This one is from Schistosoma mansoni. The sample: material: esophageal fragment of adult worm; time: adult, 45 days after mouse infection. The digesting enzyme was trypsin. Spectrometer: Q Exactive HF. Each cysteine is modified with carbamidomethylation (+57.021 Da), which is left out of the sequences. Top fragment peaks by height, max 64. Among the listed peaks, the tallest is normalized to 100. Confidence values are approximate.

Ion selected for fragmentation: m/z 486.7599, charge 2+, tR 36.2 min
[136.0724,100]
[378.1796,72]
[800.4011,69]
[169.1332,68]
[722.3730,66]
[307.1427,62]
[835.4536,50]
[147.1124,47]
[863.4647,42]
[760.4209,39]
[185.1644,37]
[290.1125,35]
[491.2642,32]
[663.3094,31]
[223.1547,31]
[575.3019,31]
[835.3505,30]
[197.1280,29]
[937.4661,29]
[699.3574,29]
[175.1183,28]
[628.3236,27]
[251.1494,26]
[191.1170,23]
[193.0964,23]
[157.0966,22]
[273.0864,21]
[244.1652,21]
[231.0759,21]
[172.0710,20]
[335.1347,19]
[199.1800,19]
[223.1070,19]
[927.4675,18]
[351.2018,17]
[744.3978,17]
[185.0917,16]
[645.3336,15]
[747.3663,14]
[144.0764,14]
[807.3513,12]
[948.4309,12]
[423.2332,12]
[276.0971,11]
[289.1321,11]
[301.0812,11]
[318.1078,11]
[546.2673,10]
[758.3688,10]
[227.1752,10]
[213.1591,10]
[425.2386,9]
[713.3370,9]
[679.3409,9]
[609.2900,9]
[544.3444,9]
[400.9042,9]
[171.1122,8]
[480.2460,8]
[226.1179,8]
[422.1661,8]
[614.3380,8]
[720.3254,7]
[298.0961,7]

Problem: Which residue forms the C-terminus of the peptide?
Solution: Lysine (K)

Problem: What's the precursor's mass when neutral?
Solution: M = (m/z − 1.00728) × 2 = 971.505 Da.

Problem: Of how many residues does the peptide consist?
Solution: It has 8 residues.

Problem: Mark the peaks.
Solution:
m/z 147.1124: y1
m/z 223.1547: a2
m/z 251.1494: b2
m/z 351.2018: y3
m/z 480.2460: y4
m/z 609.2900: y5
m/z 679.3409: b6
m/z 722.3730: y6
m/z 835.4536: y7

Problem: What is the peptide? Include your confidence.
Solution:
* HLLEEGFK [0.99]
Probable co-eluting peptide: NGYSPVLDCHTAHIACK, 4+, precursor 486.48. Ions: b2 172.0710, y2 307.1427, b3 335.1347, y3 378.1796, b4 422.1661, y4 491.2642, y5 628.3236, y6 699.3574, y8 937.4661